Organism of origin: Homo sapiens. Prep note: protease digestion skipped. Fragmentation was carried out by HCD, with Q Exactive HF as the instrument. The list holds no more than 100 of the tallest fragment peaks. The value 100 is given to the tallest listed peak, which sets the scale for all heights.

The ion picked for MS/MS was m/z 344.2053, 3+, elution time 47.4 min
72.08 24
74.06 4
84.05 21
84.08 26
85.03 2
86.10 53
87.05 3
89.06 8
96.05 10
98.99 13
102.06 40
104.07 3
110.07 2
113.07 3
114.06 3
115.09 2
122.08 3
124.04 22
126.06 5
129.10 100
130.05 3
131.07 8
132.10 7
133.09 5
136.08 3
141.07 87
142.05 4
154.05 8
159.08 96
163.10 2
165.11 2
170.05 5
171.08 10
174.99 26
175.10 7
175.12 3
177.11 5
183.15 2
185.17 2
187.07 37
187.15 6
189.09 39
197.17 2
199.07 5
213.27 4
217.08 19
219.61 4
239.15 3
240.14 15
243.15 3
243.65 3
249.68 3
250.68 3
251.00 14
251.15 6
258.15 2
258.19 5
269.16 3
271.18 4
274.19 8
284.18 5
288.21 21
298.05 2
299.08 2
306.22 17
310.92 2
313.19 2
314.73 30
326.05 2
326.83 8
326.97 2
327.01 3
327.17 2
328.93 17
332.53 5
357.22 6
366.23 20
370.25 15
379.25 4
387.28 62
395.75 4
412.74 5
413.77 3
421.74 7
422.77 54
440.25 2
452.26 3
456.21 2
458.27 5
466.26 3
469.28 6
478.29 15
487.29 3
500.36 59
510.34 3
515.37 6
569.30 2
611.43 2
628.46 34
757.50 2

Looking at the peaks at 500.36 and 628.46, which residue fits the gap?
They sit 128.10 apart, and that matches lysine (K) (residue mass 128.09).

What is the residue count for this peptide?
9 residues in total.

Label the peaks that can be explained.
132.10 → y(1)
288.21 → y(2)
387.28 → y(3)
500.36 → y(4)
250.68 → y(4)++
628.46 → y(5)
314.73 → y(5)++
757.50 → y(6)
379.25 → y(6)++
422.77 → y(7)++
487.29 → y(8)++
187.07 → b(2)
271.18 → y(2)-NH3
370.25 → y(3)-NH3
611.43 → y(5)-NH3
306.22 → y(5)-NH3++
413.77 → y(7)-H2O++
478.29 → y(8)-H2O++
159.08 → a(2)
189.09 → internal-ES-CO
199.07 → internal-ES-H2O
217.08 → internal-ES
240.14 → internal-EK-H2O
258.15 → internal-EK
458.27 → internal-SEKL
72.08 → imm. V
84.05 → imm. E-H2O
84.08 → imm. K-NH3
86.10 → imm. L/I
102.06 → imm. E

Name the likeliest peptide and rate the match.
  GESEKLVRL (firm, 99%)

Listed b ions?
b2.

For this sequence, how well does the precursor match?
From the calculated m/z, 344.2012, an error of +11.8 ppm follows.